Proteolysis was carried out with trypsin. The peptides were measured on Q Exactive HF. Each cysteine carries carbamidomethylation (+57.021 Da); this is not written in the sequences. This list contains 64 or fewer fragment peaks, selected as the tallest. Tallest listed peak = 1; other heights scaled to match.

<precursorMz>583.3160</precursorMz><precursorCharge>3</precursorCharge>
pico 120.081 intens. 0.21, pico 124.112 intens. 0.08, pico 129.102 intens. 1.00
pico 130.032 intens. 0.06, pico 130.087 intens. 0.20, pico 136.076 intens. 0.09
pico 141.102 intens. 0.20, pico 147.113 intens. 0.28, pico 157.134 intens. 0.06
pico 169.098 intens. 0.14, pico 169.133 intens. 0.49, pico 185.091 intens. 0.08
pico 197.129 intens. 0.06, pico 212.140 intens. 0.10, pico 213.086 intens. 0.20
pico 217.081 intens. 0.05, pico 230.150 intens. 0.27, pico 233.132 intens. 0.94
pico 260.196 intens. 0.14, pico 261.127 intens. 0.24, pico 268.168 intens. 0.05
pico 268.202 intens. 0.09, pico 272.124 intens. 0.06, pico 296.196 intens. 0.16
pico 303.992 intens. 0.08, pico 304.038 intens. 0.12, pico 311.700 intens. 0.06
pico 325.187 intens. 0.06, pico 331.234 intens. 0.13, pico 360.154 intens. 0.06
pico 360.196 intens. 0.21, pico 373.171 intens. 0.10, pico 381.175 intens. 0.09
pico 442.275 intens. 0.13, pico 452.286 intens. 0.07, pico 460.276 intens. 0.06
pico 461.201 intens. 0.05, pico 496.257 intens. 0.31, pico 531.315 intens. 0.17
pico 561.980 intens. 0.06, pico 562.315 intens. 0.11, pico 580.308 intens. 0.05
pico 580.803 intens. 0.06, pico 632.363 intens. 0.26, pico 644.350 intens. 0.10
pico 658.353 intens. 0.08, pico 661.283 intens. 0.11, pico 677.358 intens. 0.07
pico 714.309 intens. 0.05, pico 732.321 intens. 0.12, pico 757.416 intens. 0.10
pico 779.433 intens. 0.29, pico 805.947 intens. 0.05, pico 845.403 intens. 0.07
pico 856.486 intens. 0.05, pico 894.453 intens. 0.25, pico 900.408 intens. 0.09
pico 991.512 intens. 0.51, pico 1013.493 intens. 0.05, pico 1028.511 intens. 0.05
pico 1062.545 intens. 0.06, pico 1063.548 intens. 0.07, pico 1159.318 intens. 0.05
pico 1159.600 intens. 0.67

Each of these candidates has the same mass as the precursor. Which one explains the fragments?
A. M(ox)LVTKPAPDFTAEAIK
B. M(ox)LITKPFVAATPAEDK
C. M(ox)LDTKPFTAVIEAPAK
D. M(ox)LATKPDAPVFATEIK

Candidate A, M(ox)LVTKPAPDFTAEAIK. Matched b and y ion counts: 17 for A, 2 for B, 2 for C and 4 for D.

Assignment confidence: almost certain, 99%
Fragment matches:
120.081,F immonium
129.102,y1-H2O
130.087,y1-NH3
141.102,int. PA-CO
147.113,y1
169.098,int. PA
185.091,int. PD-CO
197.129,b2-CH4SO
212.140,int. TK-H2O
213.086,int. PD
230.150,int. TK
233.132,a2
260.196,y2
261.127,b2
272.124,int. AEA
296.196,b3-CH4SO
331.234,y3
360.154,int. PDF
360.196,b3
373.171,int. TAEA
381.175,int. PAPD
460.276,y4
461.201,int. PDFT
496.257,y9++
531.315,y5
561.980,precursor-CH4SO+++
562.315,precursor-CH4SO+++ isotope
580.308,y11++
632.363,y6
644.350,y12++
661.283,int. PDFTAE
757.416,b7
779.433,y7
894.453,y8
991.512,y9
1062.545,y10
1063.548,y10 isotope
1159.600,y11